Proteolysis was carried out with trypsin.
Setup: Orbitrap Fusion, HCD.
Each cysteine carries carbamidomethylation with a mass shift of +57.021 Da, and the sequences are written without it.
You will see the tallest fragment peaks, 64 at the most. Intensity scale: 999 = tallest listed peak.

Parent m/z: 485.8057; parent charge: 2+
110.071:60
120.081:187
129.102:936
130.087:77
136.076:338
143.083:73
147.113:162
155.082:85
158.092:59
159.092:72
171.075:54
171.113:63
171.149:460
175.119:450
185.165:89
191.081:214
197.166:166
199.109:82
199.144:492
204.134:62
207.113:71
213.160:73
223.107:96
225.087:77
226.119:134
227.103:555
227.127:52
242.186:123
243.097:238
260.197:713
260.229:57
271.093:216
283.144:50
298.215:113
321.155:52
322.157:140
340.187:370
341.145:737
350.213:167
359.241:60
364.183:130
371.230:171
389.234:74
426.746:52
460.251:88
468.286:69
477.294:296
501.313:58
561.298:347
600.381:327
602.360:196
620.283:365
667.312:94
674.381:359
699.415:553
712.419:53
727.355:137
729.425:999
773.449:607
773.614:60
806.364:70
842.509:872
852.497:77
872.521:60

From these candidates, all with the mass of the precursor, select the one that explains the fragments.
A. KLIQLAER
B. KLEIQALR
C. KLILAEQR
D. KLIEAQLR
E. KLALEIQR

Select B (KLEIQALR).

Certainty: very likely
Marked peaks:
y_1-17: 158.092
y_1: 175.119
b_2: 242.186
y_3: 359.241
b_3: 371.230
parent-17^2+: 477.294
y_5: 600.381
y_6: 729.425
y_7: 842.509
Likely interfering peptide: VVVLGSGGVGK (2+, m/z 486.30): y_1 147.113, b_2 199.144, y_2 204.134, b_3 298.215, y_7 561.298, y_8 674.381, y_9 773.449, y_10 872.521